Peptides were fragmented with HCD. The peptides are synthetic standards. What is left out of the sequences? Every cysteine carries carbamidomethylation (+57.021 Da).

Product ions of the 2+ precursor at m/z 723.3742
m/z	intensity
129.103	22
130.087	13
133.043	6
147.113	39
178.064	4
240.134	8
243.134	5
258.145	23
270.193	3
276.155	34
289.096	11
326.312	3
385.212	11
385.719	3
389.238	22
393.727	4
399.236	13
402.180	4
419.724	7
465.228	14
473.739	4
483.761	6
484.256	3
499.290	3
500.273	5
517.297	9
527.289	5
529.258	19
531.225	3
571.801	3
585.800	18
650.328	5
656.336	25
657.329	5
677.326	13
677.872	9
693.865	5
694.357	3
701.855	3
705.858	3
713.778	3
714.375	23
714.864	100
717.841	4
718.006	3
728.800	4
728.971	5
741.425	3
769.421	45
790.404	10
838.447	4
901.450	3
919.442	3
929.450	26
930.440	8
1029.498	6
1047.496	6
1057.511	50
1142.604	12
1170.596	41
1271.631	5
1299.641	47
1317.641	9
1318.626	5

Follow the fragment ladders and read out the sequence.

Neutral precursor mass: 1444.734 Da, from m/z 723.3742 at charge 2+.

y series, read from the C-terminus, beginning at water plus a proton (19.018):
y1 147.113: +128.095 = K
y2 276.155: +129.042 = E
y3 389.238: +113.083 = L/I
y4 517.297: +128.059 = Q
y5 677.326: +160.029 = C(+57.02)
y6 790.404: +113.078 = L/I
y7 919.442: +129.038 = E
Remainder from the last y ion to MH+: 526.30 = a gap of unknown composition

Reading the b ions from the N-terminus, with a proton (1.007) as the start:
b2 270.193: +269.186 = a gap that may be L/I + R (this step gives no order)
b3 399.236: +129.043 = E
b4 527.289: +128.053 = Q
b5 656.336: +129.047 = E
b6 769.421: +113.085 = L/I
b7 929.450: +160.029 = C(+57.02)
b8 1057.511: +128.061 = Q
b9 1170.596: +113.085 = L/I
b10 1299.641: +129.045 = E
From the final b ion to the full peptide (MH+, water subtracted): 128.09 = K

What the steps support is [269.186 Da]EQELCQLEK; they leave the rest open. Mass does not tell L from I, so L stands for either.

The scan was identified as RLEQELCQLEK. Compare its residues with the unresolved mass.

269.186 = RL (calculated 269.185)
The whole peptide comes to 1444.734 Da, against 1444.734 measured.

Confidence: firm
Explained peaks: precursor-NH3++ at 714.864 | b8+ at 1057.511 | b10+ at 1299.641 | b6+ at 769.421 | b9+ at 1170.596 | y1+ at 147.113 | y2+ at 276.155 | b7+ at 929.450 | b5+ at 656.336 | y2-H2O+ at 258.145 | precursor-H2O++ at 714.375 | y3+ at 389.238 | y1-H2O+ at 129.103 | b8++ at 529.258 | b9++ at 585.800 | b7++ at 465.228 | b3+ at 399.236 | y1-NH3+ at 130.087 | y5+ at 677.326 | a9+ at 1142.604 | b6++ at 385.212 | internal CQ at 289.096 | y6+ at 790.404 | y4+ at 517.297 | y8-H2O+ at 1029.498 | imm C(cam) at 133.043 | internal LE at 243.134 | b4+ at 527.289 | y10-H2O+ at 1271.631 | b10++ at 650.328 | y4-NH3+ at 500.273 | internal LCQ at 402.180 | internal QELC at 531.225 | b2+ at 270.193 | y4-H2O+ at 499.290 | y7-H2O+ at 901.450 | a6+ at 741.425 | y7+ at 919.442